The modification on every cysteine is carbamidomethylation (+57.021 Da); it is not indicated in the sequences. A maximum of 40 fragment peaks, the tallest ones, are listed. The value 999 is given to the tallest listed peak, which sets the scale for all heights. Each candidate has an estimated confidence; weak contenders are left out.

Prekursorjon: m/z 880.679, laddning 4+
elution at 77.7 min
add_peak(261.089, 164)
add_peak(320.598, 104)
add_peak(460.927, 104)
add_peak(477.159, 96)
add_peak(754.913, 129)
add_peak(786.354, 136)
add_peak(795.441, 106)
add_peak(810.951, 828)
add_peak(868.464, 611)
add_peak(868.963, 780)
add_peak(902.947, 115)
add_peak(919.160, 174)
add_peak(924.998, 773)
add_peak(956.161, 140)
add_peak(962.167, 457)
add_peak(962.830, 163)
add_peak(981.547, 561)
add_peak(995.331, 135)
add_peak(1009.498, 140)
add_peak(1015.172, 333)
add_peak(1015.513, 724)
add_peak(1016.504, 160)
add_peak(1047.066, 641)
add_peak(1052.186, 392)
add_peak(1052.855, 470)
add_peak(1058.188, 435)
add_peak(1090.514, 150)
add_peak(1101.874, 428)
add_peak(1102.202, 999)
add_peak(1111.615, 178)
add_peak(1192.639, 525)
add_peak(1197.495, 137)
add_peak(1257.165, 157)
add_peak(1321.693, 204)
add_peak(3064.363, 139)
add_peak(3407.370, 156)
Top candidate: SEMECQNQEYKMLLDIKTRLEQEIATYR
ID confidence: very likely, 90%
Not ruled out: n/a
Mods: only the fixed ones | Chemical formula: C149H243N41O51S3 | Theoretical neutral mass: 3518.6844 Da | Cleavages seen: 12 of 27 | Protein: Keratin, type I cytoskeletal 13 (KRT13, P13646) | Position in protein: 379-406 | Precursor neutral mass: 3518.687 Da | Order not shown by the fragments: S1-E2, C5-Q6, N7-Q8, Y10-K11, I16-L20, E21-R28
Peak labels: 261.089 -> int(EM); 477.159 -> b(4); 795.441 -> y(19)^3; 810.951 -> y(13)^2; 868.464 -> y(14)^2; 868.963 -> y(14)^2 13C; 919.160 -> y(22)^3; 924.998 -> y(15)^2; 981.547 -> y(16)^2; 1009.498 -> y(8); 1015.172 -> y(24)^3; 1015.513 -> y(24)^3 13C; 1047.066 -> y(17)^2; 1058.188 -> y(25)^3; 1101.874 -> y(26)^3; 1102.202 -> y(26)^3 13C; 1192.639 -> y(19)^2; 1257.165 -> y(20)^2; 3064.363 -> b(25)-NH3

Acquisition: The sample comes from Homo sapiens. Experimental condition: material: urine; method: MStern blot, Q Exactive, 75 min gradient, DDA. Proteins were subjected to digestion with trypsin. The fragments were produced by HCD.